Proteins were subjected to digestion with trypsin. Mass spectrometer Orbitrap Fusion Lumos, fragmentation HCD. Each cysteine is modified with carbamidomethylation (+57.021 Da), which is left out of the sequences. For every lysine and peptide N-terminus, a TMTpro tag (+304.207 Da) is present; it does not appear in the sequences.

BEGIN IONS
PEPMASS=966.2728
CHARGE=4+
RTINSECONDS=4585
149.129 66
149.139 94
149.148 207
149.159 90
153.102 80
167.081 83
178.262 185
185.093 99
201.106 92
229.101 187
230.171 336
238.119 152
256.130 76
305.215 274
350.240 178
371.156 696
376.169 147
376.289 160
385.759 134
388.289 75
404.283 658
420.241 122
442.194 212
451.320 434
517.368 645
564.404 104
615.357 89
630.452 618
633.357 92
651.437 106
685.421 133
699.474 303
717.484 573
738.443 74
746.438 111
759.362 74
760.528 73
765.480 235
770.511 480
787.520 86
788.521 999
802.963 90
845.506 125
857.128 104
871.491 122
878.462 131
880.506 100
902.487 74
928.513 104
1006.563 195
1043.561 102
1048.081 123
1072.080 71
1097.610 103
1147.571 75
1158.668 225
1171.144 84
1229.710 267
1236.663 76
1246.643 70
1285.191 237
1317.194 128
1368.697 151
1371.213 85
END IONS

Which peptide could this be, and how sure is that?
VIISAPSADAPM[+15.9949]FVMGVNHEKYDNSLK [85%] / VIISAPSADAPMFVM[+15.9949]GVNHEKYDNSLK [10%]

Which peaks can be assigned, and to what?
m/z 451.320: y(1)
m/z 564.404: y(2)
m/z 651.437: y(3)
m/z 765.480: y(4)
m/z 880.506: y(5)
m/z 1043.561: y(6)
m/z 738.443: y(7)++
m/z 802.963: y(8)++
m/z 871.491: y(9)++
m/z 928.513: y(10)++
m/z 1006.563: y(12)++
m/z 1072.080: y(13)++
m/z 1317.194: y(17)++
m/z 878.462: y(17)+++
m/z 404.283: b(1)
m/z 517.368: b(2)
m/z 630.452: b(3)
m/z 717.484: b(4)
m/z 788.521: b(5)
m/z 1158.668: b(9)
m/z 1229.710: b(10)
m/z 1285.191: y(17)-CH4SO++
m/z 699.474: b(4)-H2O
m/z 770.511: b(5)-H2O
m/z 376.289: a(1)
m/z 760.528: a(5)
m/z 167.081: internal PS-H2O
m/z 185.093: internal PS
m/z 238.119: internal SAP-H2O
m/z 256.130: internal SAP
m/z 371.156: internal PSAD
m/z 442.194: internal PSADA
m/z 305.215: cleaved tag

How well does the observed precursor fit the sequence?
Calculated m/z: 966.2729; error: -0.1 ppm.

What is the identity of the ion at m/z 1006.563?
m/z 1006.563 is identified as y(12)++, representing the last 12 residues (GVNHEKYDNSLK), charge 2+.

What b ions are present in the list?
b1, b2, b3, b4, b5, b9 and b10.